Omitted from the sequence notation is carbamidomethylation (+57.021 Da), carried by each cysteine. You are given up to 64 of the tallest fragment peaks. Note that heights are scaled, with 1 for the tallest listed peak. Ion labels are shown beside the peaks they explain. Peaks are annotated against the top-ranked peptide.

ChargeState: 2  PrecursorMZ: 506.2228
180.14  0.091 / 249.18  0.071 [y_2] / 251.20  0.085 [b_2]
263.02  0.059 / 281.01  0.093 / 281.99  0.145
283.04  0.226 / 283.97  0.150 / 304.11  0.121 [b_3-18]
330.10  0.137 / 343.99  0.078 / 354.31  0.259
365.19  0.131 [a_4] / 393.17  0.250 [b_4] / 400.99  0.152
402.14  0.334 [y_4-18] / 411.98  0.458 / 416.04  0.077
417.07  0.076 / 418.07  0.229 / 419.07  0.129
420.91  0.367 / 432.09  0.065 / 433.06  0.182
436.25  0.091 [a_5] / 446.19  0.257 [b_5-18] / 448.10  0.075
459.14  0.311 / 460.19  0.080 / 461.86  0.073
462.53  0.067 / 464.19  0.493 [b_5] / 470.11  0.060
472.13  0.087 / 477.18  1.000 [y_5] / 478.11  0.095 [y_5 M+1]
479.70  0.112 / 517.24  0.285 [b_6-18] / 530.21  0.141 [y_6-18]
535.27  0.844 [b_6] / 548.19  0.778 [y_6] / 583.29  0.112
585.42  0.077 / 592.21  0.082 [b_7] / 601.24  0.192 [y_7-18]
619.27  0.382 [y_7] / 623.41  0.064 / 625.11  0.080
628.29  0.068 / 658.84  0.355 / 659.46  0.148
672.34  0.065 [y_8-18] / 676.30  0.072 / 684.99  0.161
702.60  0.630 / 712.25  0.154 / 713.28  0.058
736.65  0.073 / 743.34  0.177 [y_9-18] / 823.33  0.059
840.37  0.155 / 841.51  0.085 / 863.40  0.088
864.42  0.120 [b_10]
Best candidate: YSAAAAGGNTE [secure]
Monoisotopic mass: 1010.4305 Da
Error: +0.5 ppm
Intensity explained: 49%
Backbone bonds with an ion: 7 of 10
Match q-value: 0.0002
Source protein: Checkpoint signal transducer rad24 (rad24, P42656)
Species: Schizosaccharomyces pombe
Stretches of unproven order: Y1-S2, G8-N9

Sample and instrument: The sample was prepared from Schizosaccharomyces pombe OY26. Sample details: strain: oy26; material: whole cell lysate; extract: in-gel digest with GluC. Digested with Glu-C. Fragmentation: CID; instrument: LTQ Orbitrap Elite. Fragments were measured at unit resolution, so match them within 0.5 m/z.